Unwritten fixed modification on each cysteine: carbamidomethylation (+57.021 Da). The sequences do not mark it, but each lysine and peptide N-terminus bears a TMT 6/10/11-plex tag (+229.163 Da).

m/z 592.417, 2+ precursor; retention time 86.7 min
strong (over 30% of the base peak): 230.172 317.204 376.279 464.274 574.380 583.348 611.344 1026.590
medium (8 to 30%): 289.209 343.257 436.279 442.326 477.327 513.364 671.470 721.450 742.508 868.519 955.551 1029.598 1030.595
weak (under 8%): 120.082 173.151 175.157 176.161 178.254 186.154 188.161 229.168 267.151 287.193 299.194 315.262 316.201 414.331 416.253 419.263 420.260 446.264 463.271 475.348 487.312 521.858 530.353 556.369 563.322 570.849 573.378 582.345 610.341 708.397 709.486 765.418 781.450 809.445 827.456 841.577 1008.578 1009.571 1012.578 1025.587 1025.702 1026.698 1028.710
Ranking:
  LVAPVVK	90%
Modified residues: only the fixed ones | Monoisotopic mass: 1182.8106 Da | Explained intensity: 25% | Bonds covered: 5 of 6 | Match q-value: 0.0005 | Protein: Site-specific DNA-methyltransferase (adenine-specific) (Dhaf_0179, B8FZG4) | Taxon: Desulfitobacterium hafniense | Stretches of unproven order: P4-V5
Annotated peaks: 230.172 is whole tag, 315.262 is a1, 343.257 is b1, 376.279 is y1, 414.331 is a2, 442.326 is b2, 475.348 is y2, 513.364 is b3, 671.470 is y4, 709.486 is b5, 742.508 is y5, 841.577 is y6

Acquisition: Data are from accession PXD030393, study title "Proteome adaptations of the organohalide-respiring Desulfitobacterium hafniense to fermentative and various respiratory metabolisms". Sample species: Desulfitobacterium hafniense DCB-2. Sample details: strain: DCB-2; material: cells; extract: OFF-Gel peptide fraction; fraction: 12. Peptides were produced with trypsin as the protease. The fragmentation method was HCD, and the measurements were made on Orbitrap Fusion Lumos.